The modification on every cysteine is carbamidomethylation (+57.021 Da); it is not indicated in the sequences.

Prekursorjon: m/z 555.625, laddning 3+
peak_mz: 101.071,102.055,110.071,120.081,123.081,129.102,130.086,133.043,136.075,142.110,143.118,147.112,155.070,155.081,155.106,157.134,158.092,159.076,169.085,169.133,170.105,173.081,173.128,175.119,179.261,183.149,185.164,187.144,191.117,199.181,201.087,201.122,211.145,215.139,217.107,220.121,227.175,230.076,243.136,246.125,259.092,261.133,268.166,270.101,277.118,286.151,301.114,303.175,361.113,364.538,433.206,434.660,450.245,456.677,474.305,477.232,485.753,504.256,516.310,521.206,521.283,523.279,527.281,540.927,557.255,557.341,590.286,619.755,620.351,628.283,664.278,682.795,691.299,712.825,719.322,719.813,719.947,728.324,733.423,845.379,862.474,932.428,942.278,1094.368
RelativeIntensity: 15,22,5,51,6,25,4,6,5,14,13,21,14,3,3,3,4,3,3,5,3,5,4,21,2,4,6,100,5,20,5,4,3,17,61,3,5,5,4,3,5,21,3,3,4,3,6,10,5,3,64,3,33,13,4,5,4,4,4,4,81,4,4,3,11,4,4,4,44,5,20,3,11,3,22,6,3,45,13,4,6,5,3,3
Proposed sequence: LLNN[Deamidated]AFEELVAFQR, low, 50%; else LLN[Deamidated]NAFEELVAFQR, low, 45%
Same sequence; the site is what is uncertain.
Source protein: DNA replication licensing factor MCM3 (MCM3, P25205) | Protein positions: 65-78 | Organism: Homo sapiens
Peaks accounted for, assuming the first:
mz,ion
521.283,y4+
120.081,immonium F
620.351,y5+
450.245,y3+
102.055,immonium E
175.119,y1+
199.181,a2+
101.071,immonium Q
303.175,y2+
301.114,int NN[Deamidated]A
862.474,y7+
227.175,b2+
932.428,b8+
504.256,y4-NH3+
527.281,b5+
158.092,y1-NH3+
286.151,y2-NH3+

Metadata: The material is from Homo sapiens. Sample details: strain: primary erythroid progenitor (CFU-E) cells; material: whole cell lysate; clinical group: healthy donor; treatment: unstimulated, growth factor deprived; method: label-free LC-MS/MS, Q Exactive. Protease used: trypsin. Fragmentation = HCD.